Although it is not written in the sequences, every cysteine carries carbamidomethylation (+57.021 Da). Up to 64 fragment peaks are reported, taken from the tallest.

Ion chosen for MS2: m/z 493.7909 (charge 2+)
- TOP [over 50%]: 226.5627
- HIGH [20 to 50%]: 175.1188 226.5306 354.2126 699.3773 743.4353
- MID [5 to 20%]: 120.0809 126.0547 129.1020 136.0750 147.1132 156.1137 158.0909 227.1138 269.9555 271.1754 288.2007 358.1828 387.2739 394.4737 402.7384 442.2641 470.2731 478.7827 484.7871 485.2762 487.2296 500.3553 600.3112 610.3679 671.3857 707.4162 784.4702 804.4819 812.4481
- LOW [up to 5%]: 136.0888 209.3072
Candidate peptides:
  SRNELVIR, probability 0.99
Mods: none | Elemental formula: C41H75N15O13 | Error: +0.4 ppm | Bond coverage: 6 of 7 | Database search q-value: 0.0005 | Peptide ends: one end was not made by the enzyme
Peak annotations: y1-NH3 158.0909, y1 175.1188, b2-NH3 227.1138, y2-NH3 271.1754, y2 288.2007, b3 358.1828, y3 387.2739, parent-H2O 2+ 484.7871, parent-NH3 2+ 485.2762, b4 487.2296, y4 500.3553, b5 600.3112, a6 671.3857, b6 699.3773, y6 743.4353, a7 784.4702, b7 812.4481

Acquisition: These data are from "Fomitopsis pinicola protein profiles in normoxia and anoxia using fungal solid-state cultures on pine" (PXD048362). Sample: Fomitopsis pinicola. Proteins were digested with trypsin. The spectra were recorded on Orbitrap Exploris 480.